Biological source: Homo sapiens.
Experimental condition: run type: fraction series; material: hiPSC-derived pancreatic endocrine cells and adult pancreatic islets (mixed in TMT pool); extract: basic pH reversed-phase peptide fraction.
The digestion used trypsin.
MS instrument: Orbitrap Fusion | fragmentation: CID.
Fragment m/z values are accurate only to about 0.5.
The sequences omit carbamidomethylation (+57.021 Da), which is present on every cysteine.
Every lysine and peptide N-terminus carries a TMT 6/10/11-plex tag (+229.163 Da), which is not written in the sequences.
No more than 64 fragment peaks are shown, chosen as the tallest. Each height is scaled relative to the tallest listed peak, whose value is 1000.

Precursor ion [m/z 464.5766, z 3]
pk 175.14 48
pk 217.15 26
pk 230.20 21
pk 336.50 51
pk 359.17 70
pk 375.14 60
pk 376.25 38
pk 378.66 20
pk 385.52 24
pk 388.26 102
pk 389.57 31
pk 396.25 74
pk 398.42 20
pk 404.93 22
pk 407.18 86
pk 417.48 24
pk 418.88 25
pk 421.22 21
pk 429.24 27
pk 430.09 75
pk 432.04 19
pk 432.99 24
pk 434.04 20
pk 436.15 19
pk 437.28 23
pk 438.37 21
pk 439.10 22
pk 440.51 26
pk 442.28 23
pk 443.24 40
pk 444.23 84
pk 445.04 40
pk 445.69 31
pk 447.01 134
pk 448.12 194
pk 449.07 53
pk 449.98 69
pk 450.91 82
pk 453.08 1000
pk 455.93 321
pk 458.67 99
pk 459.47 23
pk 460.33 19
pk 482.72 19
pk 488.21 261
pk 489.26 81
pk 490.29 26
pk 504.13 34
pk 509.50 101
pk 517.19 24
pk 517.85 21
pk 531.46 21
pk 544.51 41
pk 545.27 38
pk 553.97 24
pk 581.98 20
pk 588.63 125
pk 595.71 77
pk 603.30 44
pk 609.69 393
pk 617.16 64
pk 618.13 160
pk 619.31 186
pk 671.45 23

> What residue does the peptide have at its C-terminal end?
It is arginine (R).

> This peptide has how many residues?
Peptide length = 9 residues.

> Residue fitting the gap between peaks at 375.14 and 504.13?
The interval measures 128.99 and matches glutamate (E), residue mass 129.04.

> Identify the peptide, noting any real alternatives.
EEMRLEAER
ID confidence: high, 99%

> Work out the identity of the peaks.
175.14 -> y1, 359.17 -> b1, 375.14 -> y3, 388.26 -> b4²⁺, 453.08 -> y7²⁺, 458.67 -> precursor-H2O³⁺, 488.21 -> b2, 489.26 -> b2 M+1, 504.13 -> y4, 509.50 -> b6²⁺, 517.19 -> y8²⁺, 609.69 -> b8²⁺, 619.31 -> b3

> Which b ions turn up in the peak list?
b1, b2, b3, b4, b6 and b8.